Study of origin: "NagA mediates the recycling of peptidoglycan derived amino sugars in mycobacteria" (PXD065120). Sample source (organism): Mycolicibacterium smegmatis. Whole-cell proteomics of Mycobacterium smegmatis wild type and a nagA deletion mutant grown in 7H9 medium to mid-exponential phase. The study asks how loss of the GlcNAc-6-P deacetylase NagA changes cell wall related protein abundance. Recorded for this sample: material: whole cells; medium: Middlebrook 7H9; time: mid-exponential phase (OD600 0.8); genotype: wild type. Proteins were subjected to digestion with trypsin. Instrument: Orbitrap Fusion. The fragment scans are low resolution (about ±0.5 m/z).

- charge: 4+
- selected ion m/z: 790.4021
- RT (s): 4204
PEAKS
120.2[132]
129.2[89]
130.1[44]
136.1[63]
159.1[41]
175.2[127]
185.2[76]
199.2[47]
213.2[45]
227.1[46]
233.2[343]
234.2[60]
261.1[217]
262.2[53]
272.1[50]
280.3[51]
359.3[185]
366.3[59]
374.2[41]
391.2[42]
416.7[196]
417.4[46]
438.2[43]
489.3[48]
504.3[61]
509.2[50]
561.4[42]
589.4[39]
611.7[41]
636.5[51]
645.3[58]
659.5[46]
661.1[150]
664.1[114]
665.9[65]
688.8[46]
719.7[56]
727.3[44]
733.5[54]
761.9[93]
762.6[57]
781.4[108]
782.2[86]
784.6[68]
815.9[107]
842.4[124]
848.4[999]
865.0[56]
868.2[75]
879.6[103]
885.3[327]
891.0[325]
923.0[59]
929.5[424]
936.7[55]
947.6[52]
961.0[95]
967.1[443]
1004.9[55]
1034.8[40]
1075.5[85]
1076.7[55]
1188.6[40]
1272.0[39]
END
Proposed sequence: FLLDQPTTSAGRHPDSDIFLDDVTVSRR (prob. 0.99)
Calculated mass: 3157.5792 Da
Error: +0.0 ppm
Share of listed intensity explained: 60%
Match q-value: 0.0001
Protein match: Glycogen accumulation regulator GarA (garA, A0QYG2)
Organism: Mycolicibacterium smegmatis
Precursor neutral mass: 3157.579 Da
Stretches of unproven order: F1-L2, T8-R12, P14-D17, I18-L20, V23-R27
Fragment ions: y23^3 (848.4) | y26^3 (967.1) | y25^3 (929.5) | a2 (233.2) | y24^3 (891.0) | b2 (261.1) | y7^2 (416.7) | y6^2 (359.3) | y11^2 (661.1) | imm. F (120.2) | y1 (175.2) | y22^3 (815.9) | y26-H2O^3 (961.0) | b14^2 or y13^2 (761.9) | y21^3 (782.2) | y15^2 (868.2) | y16^2 (936.7) | y8 (947.6) | b4 (489.3) | b3 (374.2) | a5 (589.4)